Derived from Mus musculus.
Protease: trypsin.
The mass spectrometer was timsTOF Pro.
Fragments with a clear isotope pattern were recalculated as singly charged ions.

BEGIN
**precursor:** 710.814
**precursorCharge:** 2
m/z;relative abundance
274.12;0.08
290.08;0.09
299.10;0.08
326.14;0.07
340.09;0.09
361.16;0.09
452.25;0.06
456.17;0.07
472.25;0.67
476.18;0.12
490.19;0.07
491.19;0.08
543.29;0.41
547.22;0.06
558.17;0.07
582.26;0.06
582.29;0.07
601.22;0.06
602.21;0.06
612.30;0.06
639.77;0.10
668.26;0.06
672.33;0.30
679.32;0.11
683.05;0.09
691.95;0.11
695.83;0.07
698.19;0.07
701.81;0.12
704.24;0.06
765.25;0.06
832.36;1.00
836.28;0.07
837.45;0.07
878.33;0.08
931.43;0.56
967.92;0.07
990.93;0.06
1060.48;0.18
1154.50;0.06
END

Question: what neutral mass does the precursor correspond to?
1419.613 Da, i.e. (m/z − 1.00728) × 2.

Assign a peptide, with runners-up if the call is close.
LSC[+57.0215]EVC[+57.0215]EAPAER (confidence 99%)

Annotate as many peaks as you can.
472.25,y4
476.18,internal SC[+57.0215]EV
543.29,y5
672.33,y6
701.81,p-H2O 2+
832.36,y7
878.33,b7
931.43,y8
1060.48,y9

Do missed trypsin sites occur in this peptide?
No.